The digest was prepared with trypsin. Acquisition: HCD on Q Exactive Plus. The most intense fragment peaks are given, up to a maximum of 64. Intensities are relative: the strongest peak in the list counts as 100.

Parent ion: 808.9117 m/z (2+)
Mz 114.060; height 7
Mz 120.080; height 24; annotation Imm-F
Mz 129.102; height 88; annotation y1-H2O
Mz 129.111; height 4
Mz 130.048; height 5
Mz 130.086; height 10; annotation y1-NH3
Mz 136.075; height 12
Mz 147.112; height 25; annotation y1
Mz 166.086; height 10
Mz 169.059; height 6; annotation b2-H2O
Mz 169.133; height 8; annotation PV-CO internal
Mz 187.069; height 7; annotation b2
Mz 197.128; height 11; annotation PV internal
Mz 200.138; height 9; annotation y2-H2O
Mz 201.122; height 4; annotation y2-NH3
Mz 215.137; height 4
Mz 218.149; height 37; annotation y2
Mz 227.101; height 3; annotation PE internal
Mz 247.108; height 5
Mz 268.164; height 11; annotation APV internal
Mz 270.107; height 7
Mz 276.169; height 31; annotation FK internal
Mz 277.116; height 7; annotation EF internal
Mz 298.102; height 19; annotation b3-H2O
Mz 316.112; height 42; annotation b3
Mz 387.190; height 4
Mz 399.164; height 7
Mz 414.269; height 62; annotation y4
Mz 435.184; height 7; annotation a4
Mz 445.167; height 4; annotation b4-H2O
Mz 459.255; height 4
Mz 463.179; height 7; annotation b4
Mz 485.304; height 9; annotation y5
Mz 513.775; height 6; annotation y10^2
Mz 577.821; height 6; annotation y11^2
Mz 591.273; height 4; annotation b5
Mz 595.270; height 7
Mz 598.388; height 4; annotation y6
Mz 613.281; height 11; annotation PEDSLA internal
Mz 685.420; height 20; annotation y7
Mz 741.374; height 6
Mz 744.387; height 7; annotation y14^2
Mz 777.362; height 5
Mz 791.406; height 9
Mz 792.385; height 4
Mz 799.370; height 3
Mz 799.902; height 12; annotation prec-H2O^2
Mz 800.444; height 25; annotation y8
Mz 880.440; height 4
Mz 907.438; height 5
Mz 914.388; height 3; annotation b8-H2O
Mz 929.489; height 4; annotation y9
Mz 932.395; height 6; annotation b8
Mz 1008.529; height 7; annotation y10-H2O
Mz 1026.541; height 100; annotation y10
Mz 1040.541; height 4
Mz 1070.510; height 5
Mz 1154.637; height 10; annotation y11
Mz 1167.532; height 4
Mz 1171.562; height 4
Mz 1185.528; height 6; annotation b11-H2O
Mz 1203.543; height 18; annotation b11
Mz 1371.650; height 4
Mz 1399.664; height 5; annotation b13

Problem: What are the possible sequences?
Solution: EGEFKPEDSLAPVAK
Confidence: 0.99

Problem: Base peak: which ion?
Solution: m/z 1026.541, ion y10, the last 10 residues (PEDSLAPVAK), charge 1+.

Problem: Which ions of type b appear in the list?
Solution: b2, b3, b4, b5, b8, b11 and b13.